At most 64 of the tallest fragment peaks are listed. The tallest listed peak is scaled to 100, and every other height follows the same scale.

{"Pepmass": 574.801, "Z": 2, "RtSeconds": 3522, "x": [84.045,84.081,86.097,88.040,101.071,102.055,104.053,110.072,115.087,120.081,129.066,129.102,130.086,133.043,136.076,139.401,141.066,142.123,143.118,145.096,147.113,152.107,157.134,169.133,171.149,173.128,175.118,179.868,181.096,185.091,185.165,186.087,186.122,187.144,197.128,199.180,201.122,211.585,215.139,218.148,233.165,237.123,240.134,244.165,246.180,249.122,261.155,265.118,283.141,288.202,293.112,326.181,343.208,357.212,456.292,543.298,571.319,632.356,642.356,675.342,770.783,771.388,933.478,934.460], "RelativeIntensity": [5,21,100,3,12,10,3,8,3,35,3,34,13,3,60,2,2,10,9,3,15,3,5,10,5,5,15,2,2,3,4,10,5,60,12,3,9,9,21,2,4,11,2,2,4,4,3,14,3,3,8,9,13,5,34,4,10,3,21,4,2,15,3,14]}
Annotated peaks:
y1 175.118
y3 343.208
y4 456.292
y5 571.319
y6 642.356
y8 934.460
b2 215.139
y3-NH3 326.181
b2-H2O 197.128
a2 187.144
int. TY-CO 237.123
int. TY 265.118
int. YE 293.112
imm E-H2O 84.045
imm L/I 86.097
imm D 88.040
imm E 102.055
imm Y 136.076
Assignment: LTYEADLPAR
Match probability: 99%
Modified residues: none | Cleavages seen: 6 of 9 | Precursor neutral mass: 1147.587 Da | Order not fixed by the main ion series: L1-T2, Y3-E4, P8-A9

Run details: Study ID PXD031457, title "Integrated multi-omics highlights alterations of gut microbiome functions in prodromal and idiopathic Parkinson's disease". Experimental condition: organism: human gut metagenome; material: feces. The proteins underwent trypsin digestion. MS/MS acquired on Q Exactive HF.